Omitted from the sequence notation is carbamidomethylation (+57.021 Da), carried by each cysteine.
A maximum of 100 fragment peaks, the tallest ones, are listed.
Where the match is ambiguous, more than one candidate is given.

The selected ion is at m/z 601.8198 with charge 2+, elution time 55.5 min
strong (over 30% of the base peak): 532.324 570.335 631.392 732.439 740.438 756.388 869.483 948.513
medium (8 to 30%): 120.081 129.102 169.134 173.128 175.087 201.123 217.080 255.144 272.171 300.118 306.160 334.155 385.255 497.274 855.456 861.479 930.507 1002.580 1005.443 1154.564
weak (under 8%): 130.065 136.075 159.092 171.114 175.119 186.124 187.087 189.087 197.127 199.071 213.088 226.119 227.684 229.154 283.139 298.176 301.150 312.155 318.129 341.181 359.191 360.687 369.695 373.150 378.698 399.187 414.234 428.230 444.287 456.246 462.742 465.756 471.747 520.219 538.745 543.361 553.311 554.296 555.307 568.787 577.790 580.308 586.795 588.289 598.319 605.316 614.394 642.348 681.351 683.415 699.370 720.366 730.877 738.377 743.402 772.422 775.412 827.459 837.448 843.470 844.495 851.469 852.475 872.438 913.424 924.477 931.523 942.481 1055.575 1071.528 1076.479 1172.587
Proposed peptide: FWEGLPAQVR (confidence 99%)
Formula: C57H83N15O14; Monoisotopic mass: 1201.6244 Da; Error: +0.5 ppm; Bond coverage: 5 of 9; Organism: Homo sapiens; Observed mass: 1201.625 Da
Assigned peaks: 175.119 is y1 | 570.335 is y5 | 683.415 is y6 | 740.438 is y7 | 869.483 is y8 | 334.155 is b2 | 520.219 is b4 | 553.311 is y5-NH3 | 851.469 is y8-H2O | 306.160 is a2 | 373.150 is WEG internal | 120.081 is F immonium | 159.092 is W immonium | 852.475 is y8-H2O M+1

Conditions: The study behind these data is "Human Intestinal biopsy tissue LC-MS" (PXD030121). Derived from Homo sapiens. Conditions of this sample: material: colon biopsy tissue; clinical group: severe ulcerative colitis; treatment: none (no infliximab history). The proteins had been digested by trypsin. The fragmentation method was HCD, and the measurements were made on Orbitrap Exploris 480.